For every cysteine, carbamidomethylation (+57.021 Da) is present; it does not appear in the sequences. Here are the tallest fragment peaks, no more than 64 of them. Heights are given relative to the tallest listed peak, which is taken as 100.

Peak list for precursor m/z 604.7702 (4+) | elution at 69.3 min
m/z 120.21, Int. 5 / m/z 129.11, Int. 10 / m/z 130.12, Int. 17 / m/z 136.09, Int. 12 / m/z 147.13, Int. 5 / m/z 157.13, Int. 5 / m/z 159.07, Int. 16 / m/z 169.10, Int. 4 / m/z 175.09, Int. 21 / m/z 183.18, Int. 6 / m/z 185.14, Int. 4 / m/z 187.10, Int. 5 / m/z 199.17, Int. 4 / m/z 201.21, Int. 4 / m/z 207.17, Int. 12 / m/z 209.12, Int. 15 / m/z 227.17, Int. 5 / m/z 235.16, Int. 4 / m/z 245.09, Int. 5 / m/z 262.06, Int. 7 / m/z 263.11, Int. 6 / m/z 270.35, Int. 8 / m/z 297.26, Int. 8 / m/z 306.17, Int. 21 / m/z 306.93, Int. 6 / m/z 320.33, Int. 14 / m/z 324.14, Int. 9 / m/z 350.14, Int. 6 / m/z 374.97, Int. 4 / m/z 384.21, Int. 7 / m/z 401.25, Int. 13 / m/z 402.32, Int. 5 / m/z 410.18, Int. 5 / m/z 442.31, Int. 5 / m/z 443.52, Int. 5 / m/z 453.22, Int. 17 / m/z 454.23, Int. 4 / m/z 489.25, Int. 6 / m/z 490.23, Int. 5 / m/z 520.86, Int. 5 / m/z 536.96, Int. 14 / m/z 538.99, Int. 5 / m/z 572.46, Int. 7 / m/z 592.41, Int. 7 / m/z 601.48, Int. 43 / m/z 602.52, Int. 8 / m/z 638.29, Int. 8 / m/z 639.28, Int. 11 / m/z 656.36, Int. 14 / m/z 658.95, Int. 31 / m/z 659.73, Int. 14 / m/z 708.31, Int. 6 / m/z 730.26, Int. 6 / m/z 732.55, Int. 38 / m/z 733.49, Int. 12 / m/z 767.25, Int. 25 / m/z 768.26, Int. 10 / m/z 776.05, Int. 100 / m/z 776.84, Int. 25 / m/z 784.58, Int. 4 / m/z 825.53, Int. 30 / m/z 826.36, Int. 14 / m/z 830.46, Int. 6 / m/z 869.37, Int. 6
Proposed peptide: AHDEWQVSFDEWAEREPER, near certain, 99%
Modified residues: none; Elemental formula: C106H146N30O36; Monoisotopic mass: 2415.0516 Da; Bonds covered: 12 of 18; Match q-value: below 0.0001; Source protein: Transketolase (tkt, A0QWY0); Residues: 327-345; Observed mass: 2415.052 Da; Order not fixed by the main ion series: A1-H2, W12-E16, P17-E18
Peak assignments:
175.09	y(1)
401.25	y(3)
201.21	y(3)²⁺
536.96	y(8)²⁺
601.48	y(9)²⁺
658.95	y(10)²⁺
732.55	y(11)²⁺
776.05	y(12)²⁺
825.53	y(13)²⁺
209.12	b(2)
324.14	b(3)
453.22	b(4)
227.17	b(4)²⁺
639.28	b(5)
320.33	b(5)²⁺
767.25	b(6)
157.13	y(1)-H2O
306.17	b(3)-H2O
120.21	immonium F
159.07	immonium W
454.23	b(4)+i
768.26	b(6)+i

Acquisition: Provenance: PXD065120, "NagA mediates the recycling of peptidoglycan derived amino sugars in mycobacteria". The sample under study is from Mycolicibacterium smegmatis. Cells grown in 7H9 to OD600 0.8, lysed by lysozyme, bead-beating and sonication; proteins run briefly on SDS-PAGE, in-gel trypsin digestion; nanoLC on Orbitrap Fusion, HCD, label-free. The sample: material: whole cells; medium: Middlebrook 7H9; time: mid-exponential phase (OD600 0.8); genotype: nagA deletion mutant. The sample was digested using trypsin. These spectra were measured on Orbitrap Fusion. Fragment masses are of low resolution, good to about 0.5 m/z.